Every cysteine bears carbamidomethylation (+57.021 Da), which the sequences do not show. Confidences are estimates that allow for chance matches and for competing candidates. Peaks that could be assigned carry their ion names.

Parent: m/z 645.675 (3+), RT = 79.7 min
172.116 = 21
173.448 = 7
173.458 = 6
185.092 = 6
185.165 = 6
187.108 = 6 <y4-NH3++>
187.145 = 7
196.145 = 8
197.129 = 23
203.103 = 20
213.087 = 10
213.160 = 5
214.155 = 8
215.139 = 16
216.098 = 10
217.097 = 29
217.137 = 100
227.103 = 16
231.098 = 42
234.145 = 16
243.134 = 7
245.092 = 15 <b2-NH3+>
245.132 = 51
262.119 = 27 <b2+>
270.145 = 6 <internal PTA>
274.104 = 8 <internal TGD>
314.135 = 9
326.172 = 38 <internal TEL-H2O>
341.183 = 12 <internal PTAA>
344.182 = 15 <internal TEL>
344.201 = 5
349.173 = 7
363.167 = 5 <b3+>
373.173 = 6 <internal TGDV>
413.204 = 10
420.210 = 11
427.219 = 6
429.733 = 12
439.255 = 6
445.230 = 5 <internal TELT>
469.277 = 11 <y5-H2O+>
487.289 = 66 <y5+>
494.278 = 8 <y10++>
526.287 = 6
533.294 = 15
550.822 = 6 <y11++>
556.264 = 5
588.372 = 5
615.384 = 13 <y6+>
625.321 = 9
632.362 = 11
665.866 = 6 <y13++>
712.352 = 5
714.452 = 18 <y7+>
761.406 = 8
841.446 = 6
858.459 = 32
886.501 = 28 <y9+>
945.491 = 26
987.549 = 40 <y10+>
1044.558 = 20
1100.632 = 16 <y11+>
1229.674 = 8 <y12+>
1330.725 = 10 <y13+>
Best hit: FNTELTELTGDVKPTAAK - 99%
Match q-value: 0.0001 | Protein match: Putative alkyl hydroperoxide reductase F subunit (trxB, D5RDF1) | Species: Fusobacterium nucleatum | Precursor neutral mass: 1934.003 Da | Order not fixed by the main ion series: F1-N2, E4-L5, G10-D11, P14-K18

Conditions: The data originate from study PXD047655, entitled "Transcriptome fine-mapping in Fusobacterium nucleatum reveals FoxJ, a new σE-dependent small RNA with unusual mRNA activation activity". Sampled organism(s): Fusobacterium nucleatum subsp. nucleatum ATCC 23726. Recorded for this sample: strain: ATCC 23726; material: cells; genome: NZ_CP028109.1. The peptides come from proteins digested with trypsin. These are HCD spectra acquired on Orbitrap Fusion.